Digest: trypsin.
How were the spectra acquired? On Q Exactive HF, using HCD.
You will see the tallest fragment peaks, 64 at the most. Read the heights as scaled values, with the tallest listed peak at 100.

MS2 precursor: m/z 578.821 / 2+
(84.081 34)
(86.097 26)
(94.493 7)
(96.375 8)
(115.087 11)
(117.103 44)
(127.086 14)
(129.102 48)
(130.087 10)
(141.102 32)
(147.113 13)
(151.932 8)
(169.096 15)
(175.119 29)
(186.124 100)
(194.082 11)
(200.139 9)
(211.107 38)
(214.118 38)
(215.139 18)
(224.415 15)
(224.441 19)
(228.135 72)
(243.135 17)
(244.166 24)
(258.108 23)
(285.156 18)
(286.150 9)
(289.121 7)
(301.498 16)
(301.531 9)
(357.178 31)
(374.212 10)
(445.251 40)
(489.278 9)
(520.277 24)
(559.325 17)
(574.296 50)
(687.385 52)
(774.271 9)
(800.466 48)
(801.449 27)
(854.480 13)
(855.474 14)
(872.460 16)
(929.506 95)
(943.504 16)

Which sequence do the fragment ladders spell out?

The neutral mass is 1155.627 Da for the 2+ precursor at m/z 578.821.

Series: y; read from: C-terminus; start: water plus a proton (19.018):
y1 175.119: +156.101 = R
y3 374.212: +199.093 = possibly A + Q (order not shown)
y4 445.251: +71.039 = A
y5 574.296: +129.045 = E
y6 687.385: +113.089 = L/I
y7 800.466: +113.081 = L/I
y8 929.506: +129.040 = E
From the final y ion to the whole peptide (MH+): 227.13 = possibly A + R, or L/I + N, or Q + V (order not shown)

Start at 1.007 (a proton) and follow the b series from the N-terminus:
b2 228.135: +227.128 = possibly A + R, or L/I + N, or Q + V (order not shown)
b3 357.178: +129.043 = E

The steps fix {227.128}ELLEA{199.093}R, where a mass stands for residues that they leave open. L stands for leucine or isoleucine, which have the same mass.

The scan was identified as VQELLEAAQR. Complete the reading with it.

VQ accounts for the 227.128 gap (calc. 227.127).
AQ accounts for the 199.093 gap (calc. 199.096).
The peptide's calculated mass is 1155.625 Da.

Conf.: 99%
Matched peaks: 86.097 imm. L/I; 175.119 y1; 200.139 a2; 211.107 b2-NH3; 215.139 EL-CO internal; 228.135 b2; 243.135 EL internal; 258.108 QE internal; 286.150 y2-NH3; 357.178 b3; 374.212 y3; 445.251 y4; 520.277 y9-H2O^2; 574.296 y5; 687.385 y6; 800.466 y7; 929.506 y8